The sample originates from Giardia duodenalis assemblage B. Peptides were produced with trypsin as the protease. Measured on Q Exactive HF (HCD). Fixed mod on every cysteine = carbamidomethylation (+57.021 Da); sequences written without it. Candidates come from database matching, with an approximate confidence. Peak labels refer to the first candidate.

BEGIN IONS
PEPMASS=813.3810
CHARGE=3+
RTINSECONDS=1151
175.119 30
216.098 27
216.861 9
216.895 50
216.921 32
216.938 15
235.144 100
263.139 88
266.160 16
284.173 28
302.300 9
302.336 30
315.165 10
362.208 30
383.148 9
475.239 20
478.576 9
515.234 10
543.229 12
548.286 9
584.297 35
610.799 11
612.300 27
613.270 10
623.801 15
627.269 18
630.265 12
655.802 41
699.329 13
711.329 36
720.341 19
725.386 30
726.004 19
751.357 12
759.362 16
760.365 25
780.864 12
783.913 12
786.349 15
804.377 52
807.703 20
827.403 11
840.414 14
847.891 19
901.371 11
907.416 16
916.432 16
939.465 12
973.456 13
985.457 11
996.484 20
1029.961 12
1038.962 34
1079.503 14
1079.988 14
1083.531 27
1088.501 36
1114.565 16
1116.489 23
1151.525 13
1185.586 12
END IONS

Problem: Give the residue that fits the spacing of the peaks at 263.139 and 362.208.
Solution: Gap: 99.069 | Match: valine (V) | Residue mass: 99.068

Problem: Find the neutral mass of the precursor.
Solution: First m/z − 1.00728, then × 3: 2437.121 Da.

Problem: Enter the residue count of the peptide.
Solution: It contains 21 residues.

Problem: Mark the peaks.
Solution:
235.144	a2
263.139	b2
266.160	y2-H2O
284.173	y2
362.208	b3
383.148	int. MNH
475.239	b4-H2O
584.297	y4
627.269	b11(2+)
699.329	y5
726.004	y19(3+)
807.703	precursor-NH3(3+)
827.403	y6
847.891	y15(2+)
907.416	y16-H2O(2+)
916.432	y16(2+)
973.456	y17(2+)
1029.961	y18-H2O(2+)
1038.962	y18(2+)
1079.503	y19-H2O(2+)
1079.988	y19-NH3(2+)
1088.501	y19(2+)
1114.565	y9
1116.489	b10
1185.586	y10

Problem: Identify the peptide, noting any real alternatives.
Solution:
- YVVMNHAEGDHASSLKDHYHK, 0.99